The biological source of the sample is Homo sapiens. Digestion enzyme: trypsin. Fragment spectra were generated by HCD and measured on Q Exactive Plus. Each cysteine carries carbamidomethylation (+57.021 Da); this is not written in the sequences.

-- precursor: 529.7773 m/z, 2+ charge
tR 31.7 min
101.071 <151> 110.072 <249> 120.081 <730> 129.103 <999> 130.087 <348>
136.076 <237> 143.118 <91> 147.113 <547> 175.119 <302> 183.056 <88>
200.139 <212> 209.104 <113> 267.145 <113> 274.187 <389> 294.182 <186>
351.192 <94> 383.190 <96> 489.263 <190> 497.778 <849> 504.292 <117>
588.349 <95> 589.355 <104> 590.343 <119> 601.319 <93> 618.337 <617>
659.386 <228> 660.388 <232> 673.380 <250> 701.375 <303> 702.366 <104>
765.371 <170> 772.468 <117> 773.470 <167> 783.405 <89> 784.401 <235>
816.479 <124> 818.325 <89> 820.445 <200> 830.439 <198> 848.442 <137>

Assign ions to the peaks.
y1 +K: 147.113
y2 +F: 294.182
b4: 504.292
b5 +N: 618.337
b6 +M[+15.9949]: 765.371
b6++: 383.190
y1-H2O: 129.103
y1-NH3: 130.087
b6-CH4SO: 701.375
b7-CH4SO: 848.442
a5: 590.343
precursor-CH4SO++: 497.778
Imm-F: 120.081
Imm-Y: 136.076

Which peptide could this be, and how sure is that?
RIYANM[+15.9949]FK
P(correct): 99%
Close rivals: none in contention

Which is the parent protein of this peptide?
Peptidyl-prolyl cis-trans isomerase FKBP5 (FKBP5, Q13451), residues 407 to 414.